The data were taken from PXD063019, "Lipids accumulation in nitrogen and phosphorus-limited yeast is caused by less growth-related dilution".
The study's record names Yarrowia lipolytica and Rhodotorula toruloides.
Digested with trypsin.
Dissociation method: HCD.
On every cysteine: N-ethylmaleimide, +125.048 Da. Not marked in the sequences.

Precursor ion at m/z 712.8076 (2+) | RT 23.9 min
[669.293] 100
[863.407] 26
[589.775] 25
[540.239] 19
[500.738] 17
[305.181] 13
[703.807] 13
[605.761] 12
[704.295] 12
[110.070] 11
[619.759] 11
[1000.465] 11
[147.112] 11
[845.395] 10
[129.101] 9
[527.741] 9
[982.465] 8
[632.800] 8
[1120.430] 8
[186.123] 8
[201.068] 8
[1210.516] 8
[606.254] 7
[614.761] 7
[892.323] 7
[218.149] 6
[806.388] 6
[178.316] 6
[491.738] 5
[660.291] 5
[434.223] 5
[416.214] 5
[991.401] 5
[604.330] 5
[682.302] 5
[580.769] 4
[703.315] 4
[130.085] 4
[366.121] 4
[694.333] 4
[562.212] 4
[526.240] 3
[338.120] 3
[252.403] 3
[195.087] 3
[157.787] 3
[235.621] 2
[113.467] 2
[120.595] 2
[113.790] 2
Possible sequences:
- N[Ammonia-loss]VCHGSDAVESAK 75%
Observed mass: 1423.601 Da
Peak assignments:
110.070,Imm-H
129.101,y(1)-H2O
130.085,y(1)-NH3
147.112,y(1)
195.087,HG internal
218.149,y(2)
305.181,y(3)
366.121,CH internal
416.214,y(4)-H2O
434.223,y(4)
491.738,y(10)-H2O++
500.738,y(10)++
562.212,b(4)
604.330,y(6)
605.761,y(11)-H2O++
606.254,y(11)-NH3++
614.761,y(11)++
703.807,precursor-H2O++
704.295,precursor-NH3++
806.388,y(8)
845.395,y(9)-H2O
863.407,y(9)
892.323,b(8)
982.465,y(10)-H2O
991.401,b(9)
1000.465,y(10)
1120.430,b(10)
1210.516,y(11)-H2O